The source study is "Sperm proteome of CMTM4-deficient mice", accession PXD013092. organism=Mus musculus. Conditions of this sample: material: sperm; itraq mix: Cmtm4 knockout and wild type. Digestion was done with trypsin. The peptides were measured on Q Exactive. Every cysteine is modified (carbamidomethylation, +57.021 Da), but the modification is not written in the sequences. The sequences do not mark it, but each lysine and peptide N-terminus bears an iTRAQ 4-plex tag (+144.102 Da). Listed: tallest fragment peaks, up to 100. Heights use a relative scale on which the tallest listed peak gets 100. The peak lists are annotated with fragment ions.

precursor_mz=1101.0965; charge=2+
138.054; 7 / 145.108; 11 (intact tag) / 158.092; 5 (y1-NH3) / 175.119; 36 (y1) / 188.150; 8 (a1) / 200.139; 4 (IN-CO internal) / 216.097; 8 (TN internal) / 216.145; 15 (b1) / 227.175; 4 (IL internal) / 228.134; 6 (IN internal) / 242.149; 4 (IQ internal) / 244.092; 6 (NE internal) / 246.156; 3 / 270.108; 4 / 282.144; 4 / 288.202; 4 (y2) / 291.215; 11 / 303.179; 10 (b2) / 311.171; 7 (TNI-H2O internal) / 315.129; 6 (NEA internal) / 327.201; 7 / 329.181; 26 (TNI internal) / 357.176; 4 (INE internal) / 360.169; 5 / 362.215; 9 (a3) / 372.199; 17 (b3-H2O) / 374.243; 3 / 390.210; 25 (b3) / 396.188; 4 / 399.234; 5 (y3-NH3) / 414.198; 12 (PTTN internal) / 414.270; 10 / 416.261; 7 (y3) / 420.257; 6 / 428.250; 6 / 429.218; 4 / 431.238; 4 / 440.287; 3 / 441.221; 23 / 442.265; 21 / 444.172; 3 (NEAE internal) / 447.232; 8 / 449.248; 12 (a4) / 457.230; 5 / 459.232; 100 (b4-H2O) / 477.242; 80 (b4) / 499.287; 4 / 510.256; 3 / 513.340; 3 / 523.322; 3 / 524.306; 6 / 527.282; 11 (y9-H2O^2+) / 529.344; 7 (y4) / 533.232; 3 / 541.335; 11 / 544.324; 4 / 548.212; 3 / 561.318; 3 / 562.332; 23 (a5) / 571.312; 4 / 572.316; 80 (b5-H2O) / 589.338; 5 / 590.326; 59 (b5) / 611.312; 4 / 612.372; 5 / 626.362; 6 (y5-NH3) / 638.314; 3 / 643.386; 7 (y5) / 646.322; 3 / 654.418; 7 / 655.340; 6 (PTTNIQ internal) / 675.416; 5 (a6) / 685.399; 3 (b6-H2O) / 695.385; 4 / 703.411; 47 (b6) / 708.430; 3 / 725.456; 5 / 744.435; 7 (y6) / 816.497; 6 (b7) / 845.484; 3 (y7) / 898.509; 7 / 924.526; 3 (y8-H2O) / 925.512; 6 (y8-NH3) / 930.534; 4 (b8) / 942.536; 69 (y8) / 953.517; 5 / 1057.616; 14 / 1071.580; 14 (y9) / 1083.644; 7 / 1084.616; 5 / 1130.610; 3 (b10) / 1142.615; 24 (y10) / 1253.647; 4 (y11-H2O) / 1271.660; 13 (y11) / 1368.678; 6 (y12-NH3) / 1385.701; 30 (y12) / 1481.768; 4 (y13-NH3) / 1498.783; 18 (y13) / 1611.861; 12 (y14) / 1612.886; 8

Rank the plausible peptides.
ASSSILINEAEPTTNIQIR (99%)

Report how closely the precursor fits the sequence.
The computed m/z is 1101.0983; the error is therefore -1.7 ppm.

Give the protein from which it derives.
NSFL1 cofactor p47 (Nsfl1c, Q9CZ44), residues 283 to 301.

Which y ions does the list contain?
y1, y2, y3, y4, y5, y6, y7, y8, y9, y10, y11, y12, y13 and y14.